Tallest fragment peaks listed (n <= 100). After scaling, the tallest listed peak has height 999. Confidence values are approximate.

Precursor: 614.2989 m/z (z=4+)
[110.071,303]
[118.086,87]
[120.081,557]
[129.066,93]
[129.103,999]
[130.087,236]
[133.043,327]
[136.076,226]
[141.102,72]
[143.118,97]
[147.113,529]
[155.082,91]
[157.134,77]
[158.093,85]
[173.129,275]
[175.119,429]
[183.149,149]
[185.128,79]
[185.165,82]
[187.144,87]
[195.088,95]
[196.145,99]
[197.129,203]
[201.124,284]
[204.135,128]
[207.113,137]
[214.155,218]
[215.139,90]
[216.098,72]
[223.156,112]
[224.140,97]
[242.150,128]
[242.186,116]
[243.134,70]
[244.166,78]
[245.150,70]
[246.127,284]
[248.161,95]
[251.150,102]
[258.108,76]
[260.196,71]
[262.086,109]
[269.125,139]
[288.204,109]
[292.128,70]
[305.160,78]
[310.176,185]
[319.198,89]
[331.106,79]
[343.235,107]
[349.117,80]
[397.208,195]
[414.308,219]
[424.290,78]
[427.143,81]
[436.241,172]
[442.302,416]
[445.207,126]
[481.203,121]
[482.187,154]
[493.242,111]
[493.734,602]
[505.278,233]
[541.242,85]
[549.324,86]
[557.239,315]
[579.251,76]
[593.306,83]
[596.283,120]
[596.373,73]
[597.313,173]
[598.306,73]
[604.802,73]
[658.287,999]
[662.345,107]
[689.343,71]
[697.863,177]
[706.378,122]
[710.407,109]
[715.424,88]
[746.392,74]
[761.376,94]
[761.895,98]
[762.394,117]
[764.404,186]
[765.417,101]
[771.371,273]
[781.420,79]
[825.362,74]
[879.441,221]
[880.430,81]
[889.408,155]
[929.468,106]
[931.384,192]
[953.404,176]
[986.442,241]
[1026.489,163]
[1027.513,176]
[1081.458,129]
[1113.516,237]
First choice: KITVPGNFQGHSGAQC(cam)ITC(cam)SYK via the M+1 peak
Confidence in the match: 90%
PTMs: carbamidomethylation on C16 and carbamidomethylation on C19
Elemental formula: C105H165N31O33S2
Calculated mass: 2452.1627 Da
Cleavages seen: 13 of 21
Species: Homo sapiens
Order not shown by the fragments: K1-I2, P5-G6, N7-G13
Fragment matches: y1 +K = 147.113; y2 +Y = 310.176; y3 +S = 397.208; y4 +C(cam) = 557.239; y5 +T = 658.287; y6 +I = 771.371; b2 +KI = 242.186; b3 +T = 343.235; b4 +V = 442.302; b6 +PG = 596.373; b13++ = 662.345; b14++ +A = 697.863; b15++ +Q = 761.895; y1-H2O = 129.103; y1-NH3 = 130.087; b4-H2O = 424.290; b14-NH3++ = 689.343; a4 = 414.308; int(SGA) = 216.098; int(PGN) = 269.125; int(TC(cam)S-H2O) = 331.106; int(TC(cam)S) = 349.117; imm(H) = 110.071; imm(F) = 120.081; imm(C(cam)) = 133.043; imm(Y) = 136.076; b15++ 13C = 762.394

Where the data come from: The origin of the sample is Homo sapiens. Sample details: clinical group: histologically normal; time: adult; material: retina; extract: SDS-PAGE gel protein fractionation; method: gel fractionation, LTQ Orbitrap Elite; fraction: 08. The enzyme used for digestion was trypsin. Peptides were fragmented with HCD.